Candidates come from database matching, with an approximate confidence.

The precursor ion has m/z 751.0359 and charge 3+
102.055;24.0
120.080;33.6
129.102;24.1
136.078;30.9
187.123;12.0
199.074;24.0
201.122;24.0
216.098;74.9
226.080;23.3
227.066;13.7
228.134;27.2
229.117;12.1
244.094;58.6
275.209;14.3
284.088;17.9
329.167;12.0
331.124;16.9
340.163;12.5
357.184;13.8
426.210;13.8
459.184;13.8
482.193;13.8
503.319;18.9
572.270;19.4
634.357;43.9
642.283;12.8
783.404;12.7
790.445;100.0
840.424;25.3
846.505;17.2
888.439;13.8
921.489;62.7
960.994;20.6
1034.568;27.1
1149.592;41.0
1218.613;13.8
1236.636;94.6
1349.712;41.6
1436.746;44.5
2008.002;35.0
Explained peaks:
mz,ion
275.209,y2
503.319,y4
634.357,y5
790.445,y7
921.489,y8
1034.568,y9
1149.592,y10
1236.636,y11
1349.712,y12
1436.746,y13
783.404,y14^2
840.424,y15^2
960.994,y18^2
2008.002,y19
244.094,b2
331.124,b3
459.184,b5
572.270,b6
129.102,y1-H2O
1218.613,y11-H2O
888.439,y16-NH3^2
226.080,b2-H2O
227.066,b2-NH3
216.098,a2
201.122,SL internal
228.134,LN internal
229.117,DI internal
102.055,E immonium
Best candidate: NESGALNESLSDIMGVMVEKK (confidence 99%)
PTMs: none
Monoisotopic mass: 2250.0872 Da
Precursor mass error: -0.6 ppm
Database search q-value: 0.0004
Neutral mass: 2250.086 Da
Order not fixed by the main ion series: N1-E2, G4-A5, G15-V16, V18-E19

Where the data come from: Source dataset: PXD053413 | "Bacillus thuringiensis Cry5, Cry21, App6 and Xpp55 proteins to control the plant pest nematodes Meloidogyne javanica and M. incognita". Source organism: Bacillus thuringiensis. The digest was prepared with trypsin. Data acquired on TripleTOF 6600.